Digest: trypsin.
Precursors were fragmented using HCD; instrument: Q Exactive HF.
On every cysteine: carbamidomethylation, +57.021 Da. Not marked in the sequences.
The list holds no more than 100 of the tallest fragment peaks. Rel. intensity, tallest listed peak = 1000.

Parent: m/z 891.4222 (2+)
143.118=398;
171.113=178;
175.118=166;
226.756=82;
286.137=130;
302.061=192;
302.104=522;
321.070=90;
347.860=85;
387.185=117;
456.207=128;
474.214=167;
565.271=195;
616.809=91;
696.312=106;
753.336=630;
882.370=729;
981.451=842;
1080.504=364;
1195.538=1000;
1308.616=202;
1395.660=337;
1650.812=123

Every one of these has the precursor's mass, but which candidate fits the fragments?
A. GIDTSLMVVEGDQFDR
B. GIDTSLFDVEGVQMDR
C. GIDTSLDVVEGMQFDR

The answer is C, GIDTSLDVVEGMQFDR. Compare the matched b and y ions: 9 for A, 8 for B and 14 for C.

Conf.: confident
Labelled peaks:
y10	1195.54
y8	981.45
y7	882.37
y6	753.34
a2	143.12
y9	1080.50
y12	1395.66
y11	1308.62
y4	565.27
b2	171.11
b5	474.21
y1	175.12
b3	286.14
b5-H2O	456.21
b4	387.19
y5	696.31